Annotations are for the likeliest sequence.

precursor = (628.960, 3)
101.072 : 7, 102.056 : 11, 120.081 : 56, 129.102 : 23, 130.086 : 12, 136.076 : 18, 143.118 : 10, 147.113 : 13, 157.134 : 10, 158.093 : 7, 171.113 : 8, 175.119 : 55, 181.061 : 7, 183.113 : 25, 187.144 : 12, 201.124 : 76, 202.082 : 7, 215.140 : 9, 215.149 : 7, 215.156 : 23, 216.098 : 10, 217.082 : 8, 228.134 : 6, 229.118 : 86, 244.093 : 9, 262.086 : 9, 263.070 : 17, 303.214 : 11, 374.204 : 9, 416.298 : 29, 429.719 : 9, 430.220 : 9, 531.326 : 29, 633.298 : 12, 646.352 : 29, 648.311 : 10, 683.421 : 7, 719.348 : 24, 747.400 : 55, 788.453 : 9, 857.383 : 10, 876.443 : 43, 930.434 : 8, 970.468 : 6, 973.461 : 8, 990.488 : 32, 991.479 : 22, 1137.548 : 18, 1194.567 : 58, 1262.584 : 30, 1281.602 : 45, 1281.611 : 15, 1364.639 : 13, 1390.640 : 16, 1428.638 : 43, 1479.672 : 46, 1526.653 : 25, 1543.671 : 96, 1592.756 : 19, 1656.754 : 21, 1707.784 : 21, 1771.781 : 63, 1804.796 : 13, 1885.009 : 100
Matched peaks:
* 1543.671 = y13
* 229.118 = b2
* 201.124 = a2
* 1771.781 = y15
* 1194.567 = y10
* 120.081 = imm. F
* 747.400 = y6
* 175.119 = y1
* 1479.672 = y13-CH4SO
* 1428.638 = y12
* 876.443 = y7
* 990.488 = y8
* 646.352 = y5
* 416.298 = y3
* 531.326 = y4
* 1526.653 = y13-NH3
* 1656.754 = y14
* 1707.784 = y15-CH4SO
* 1592.756 = y14-CH4SO
* 1137.548 = y9
* 263.070 = internal N[Deamidated]M[Oxidation]
* 1281.611 = y11
* 1364.639 = y12-CH4SO
* 303.214 = y2
* 102.056 = imm. E
* 216.098 = internal NE-CO
* 430.220 = y7-H2O^2 isotope
* 244.093 = internal NE
* 429.719 = y7-H2O^2
* 374.204 = y6^2
* 217.082 = internal TD
* 973.461 = y8-NH3
* 158.093 = y1-NH3
First choice: IDIN[Deamidated]M[Oxidation]SGFNETDDLKR (prob. 0.95)
PTMs: deamidation on N4 and oxidation on M5
Molecular formula: C78H125N21O31S
Intensity explained: 67%
Protein match: Plastin-3 (PLS3, P13797)
Observed mass: 1883.858 Da

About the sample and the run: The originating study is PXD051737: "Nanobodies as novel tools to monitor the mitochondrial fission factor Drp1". organism=Homo sapiens. The sample: strain: HEK293; material: cell lysate pull-down (bound fraction); extract: nanotrap immunoprecipitation. The proteins underwent trypsin digestion. MS used: Q Exactive HF. Charge deconvolution was applied to those fragments whose charge was readable.